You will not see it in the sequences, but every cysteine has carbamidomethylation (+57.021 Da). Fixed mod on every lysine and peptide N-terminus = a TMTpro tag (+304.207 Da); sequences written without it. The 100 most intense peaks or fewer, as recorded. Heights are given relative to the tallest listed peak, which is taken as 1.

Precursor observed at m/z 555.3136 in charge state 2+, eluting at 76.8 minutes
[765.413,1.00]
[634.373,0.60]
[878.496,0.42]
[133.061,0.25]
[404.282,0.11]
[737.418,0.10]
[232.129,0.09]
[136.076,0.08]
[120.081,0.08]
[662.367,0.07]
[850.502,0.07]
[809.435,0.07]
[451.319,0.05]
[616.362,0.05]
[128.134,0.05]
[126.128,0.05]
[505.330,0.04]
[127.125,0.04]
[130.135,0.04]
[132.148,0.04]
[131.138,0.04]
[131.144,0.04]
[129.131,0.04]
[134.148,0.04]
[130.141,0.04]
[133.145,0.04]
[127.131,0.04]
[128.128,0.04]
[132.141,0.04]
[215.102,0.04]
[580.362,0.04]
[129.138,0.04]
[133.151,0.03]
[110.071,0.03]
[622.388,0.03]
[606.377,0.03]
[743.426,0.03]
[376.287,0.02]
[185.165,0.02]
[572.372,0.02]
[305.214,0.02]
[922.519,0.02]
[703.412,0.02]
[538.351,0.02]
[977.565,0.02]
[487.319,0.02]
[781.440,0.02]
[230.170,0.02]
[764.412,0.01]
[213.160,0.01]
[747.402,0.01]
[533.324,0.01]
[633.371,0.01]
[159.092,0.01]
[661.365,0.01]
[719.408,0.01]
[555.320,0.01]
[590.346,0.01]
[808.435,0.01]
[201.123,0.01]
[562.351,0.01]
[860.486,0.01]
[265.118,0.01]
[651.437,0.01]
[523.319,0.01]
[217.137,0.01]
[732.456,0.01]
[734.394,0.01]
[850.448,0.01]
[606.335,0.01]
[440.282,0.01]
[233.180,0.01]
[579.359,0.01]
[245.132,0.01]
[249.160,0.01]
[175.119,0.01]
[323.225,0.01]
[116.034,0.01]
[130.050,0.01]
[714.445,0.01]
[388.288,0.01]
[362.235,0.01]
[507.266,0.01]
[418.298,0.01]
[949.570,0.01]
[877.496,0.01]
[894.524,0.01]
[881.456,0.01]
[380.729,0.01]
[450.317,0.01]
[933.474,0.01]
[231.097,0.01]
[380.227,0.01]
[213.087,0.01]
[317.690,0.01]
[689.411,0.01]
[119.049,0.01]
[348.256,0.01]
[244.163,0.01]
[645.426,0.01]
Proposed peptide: VTEMLVN
Probability correct: 0.99
Formula: C42[13C]7H85N9[15N]2O15S | Mass error: +0.3 ppm | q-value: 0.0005 | Neutral mass: 1108.613 Da | Residues the ladder does not order: none
Annotation: 232.13 -> y2 | 404.28 -> b1 | 505.33 -> b2 | 634.37 -> b3 | 765.41 -> b4 | 878.50 -> b5 | 977.57 -> b6 | 116.03 -> y1-NH3 | 215.10 -> y2-NH3 | 487.32 -> b2-H2O | 616.36 -> b3-H2O | 747.40 -> b4-H2O | 860.49 -> b5-H2O | 376.29 -> a1 | 606.38 -> a3 | 737.42 -> a4 | 850.50 -> a5 | 949.57 -> a6 | 185.17 -> internal-LV-CO | 213.09 -> internal-TE-H2O | 213.16 -> internal-LV | 217.14 -> internal-ML-CO | 231.10 -> internal-TE | 245.13 -> internal-ML | 305.21 -> intact tag | 126.13 -> tag reporter | 127.13 -> tag reporter | 127.13 -> tag reporter | 128.13 -> tag reporter | 128.13 -> tag reporter | 129.13 -> tag reporter | 129.14 -> tag reporter | 130.14 -> tag reporter | 130.14 -> tag reporter | 131.14 -> tag reporter | 131.14 -> tag reporter | 132.14 -> tag reporter | 132.15 -> tag reporter | 133.15 -> tag reporter | 133.15 -> tag reporter | 134.15 -> tag reporter

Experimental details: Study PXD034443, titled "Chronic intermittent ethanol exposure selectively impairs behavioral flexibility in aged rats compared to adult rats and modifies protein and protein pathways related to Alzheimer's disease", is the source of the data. The specimen is from Rattus norvegicus. Experimental condition: material: hippocampus; time: young adult (8 weeks old at start); tmt mix: ethanol gavage and water gavage rats; fraction: 24. The protease used was trypsin. Instrument of acquisition: Q Exactive HF.